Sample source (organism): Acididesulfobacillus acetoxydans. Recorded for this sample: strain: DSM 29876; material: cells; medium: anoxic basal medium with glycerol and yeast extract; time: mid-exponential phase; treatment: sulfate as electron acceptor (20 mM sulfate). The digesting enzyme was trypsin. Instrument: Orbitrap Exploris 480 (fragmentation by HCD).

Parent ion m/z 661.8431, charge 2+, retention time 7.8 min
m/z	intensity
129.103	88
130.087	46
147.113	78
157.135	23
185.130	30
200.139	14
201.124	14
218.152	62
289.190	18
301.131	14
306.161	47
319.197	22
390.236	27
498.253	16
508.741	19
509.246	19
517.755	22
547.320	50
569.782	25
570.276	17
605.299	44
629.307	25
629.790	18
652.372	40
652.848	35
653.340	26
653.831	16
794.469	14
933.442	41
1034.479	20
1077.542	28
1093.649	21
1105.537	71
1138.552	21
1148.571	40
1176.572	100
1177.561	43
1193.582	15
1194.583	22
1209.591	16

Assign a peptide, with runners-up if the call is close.
LAGQDRYETAAK
Estimated confidence: very strong, 99%
Other contenders: n/a

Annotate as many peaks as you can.
129.103 (y1-H2O) | 130.087 (y1-NH3) | 147.113 (y1) | 157.135 (a2) | 185.130 (b2) | 200.139 (y2-H2O) | 201.124 (y2-NH3) | 218.152 (y2) | 289.190 (y3) | 390.236 (y4) | 508.741 (b9-H2O++) | 509.246 (b9-NH3++) | 517.755 (b9++) | 569.782 (y10++) | 605.299 (y11++) | 933.442 (b8) | 1077.542 (a10) | 1105.537 (b10) | 1138.552 (y10) | 1148.571 (a11) | 1176.572 (b11) | 1209.591 (y11)